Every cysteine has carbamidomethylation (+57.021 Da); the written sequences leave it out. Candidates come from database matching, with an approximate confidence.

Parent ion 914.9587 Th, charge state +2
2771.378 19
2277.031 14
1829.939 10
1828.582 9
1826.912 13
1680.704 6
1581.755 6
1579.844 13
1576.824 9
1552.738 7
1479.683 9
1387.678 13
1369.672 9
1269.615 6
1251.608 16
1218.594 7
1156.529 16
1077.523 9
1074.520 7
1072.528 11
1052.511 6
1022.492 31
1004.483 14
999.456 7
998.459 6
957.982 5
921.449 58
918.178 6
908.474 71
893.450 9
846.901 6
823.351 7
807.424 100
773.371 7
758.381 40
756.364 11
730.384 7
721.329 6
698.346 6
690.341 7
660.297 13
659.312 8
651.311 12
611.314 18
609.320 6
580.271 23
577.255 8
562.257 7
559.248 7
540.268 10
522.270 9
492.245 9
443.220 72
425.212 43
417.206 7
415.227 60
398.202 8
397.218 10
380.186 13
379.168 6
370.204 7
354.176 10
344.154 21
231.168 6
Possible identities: {"AGGTGVPAFYTPTGYGTLV": "99%"}
PTMs: none
Elemental formula: C85H125N19O26
Mass error: -0.8 ppm
Matched intensity: 62%
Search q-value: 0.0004
Source protein: Succinyl-CoA:3-ketoacid coenzyme A transferase 2A, mitochondrial (Oxct2a, Q9JJN4)
Residues the ladder does not order: A1-G5, P12-T13, G14-T17, L18-V19
Ion assignments: {"y8": 807.424, "b6": 443.220, "y9": 908.474, "a6": 415.227, "b10": 921.449, "b6-H2O": 425.212, "b9": 758.381, "b11": 1022.492, "internal PAFYT": 580.271, "b5": 344.154, "b8": 611.314, "b11-H2O": 1004.483, "b7": 540.268, "b16-H2O": 1479.683, "a10": 893.450, "b7-H2O": 522.270, "internal PTGYGT": 577.255, "a9": 730.384, "y11": 1218.594, "y6": 609.320, "y2": 231.168}

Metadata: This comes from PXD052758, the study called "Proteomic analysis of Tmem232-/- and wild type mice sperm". Organism(s): Mus musculus. Sample details: material: sperm from caudal epididymis; time: 8 weeks old; multiplexed genotypes: Tmem232 knockout and wild type. Proteins were subjected to digestion with trypsin. Spectra were acquired on timsTOF Pro. These are deconvoluted peaks, so an ion of higher charge, the precursor included, can appear at its 1+ m/z.